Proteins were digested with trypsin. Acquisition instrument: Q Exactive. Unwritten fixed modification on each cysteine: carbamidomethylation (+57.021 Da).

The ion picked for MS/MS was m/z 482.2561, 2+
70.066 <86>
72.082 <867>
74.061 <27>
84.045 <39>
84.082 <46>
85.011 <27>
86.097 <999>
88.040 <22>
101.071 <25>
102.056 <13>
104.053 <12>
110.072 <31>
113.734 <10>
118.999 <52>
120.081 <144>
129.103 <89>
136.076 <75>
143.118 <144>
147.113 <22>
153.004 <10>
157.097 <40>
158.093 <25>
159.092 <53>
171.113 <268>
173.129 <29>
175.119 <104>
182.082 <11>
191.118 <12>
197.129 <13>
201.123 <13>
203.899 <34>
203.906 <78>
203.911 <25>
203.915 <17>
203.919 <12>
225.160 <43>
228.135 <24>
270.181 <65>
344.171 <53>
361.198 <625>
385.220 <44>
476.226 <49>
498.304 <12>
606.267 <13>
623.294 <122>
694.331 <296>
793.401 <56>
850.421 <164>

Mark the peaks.
V immonium	72.082
L/I immonium	86.097
D immonium	88.040
F immonium	120.081
internal-GV-CO	129.103
a2	143.118
internal-GV	157.097
y1-NH3	158.093
W immonium	159.092
b2	171.113
y1	175.119
internal-GVA	228.135
b3	270.181
y2-NH3	344.171
y2	361.198
y3	476.226
y4-NH3	606.267
y4	623.294
y5	694.331
y6	793.401
y7	850.421

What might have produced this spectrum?
LGVAFDWR (0.99)

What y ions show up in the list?
y1, y2, y3, y4, y5, y6 and y7.

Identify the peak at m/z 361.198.
Peak m/z 361.198 -> y2: the last 2 residues (WR), charge 1+.

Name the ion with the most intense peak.
What appears at m/z 86.097 is L/I immonium, namely the immonium ion of leucine or isoleucine.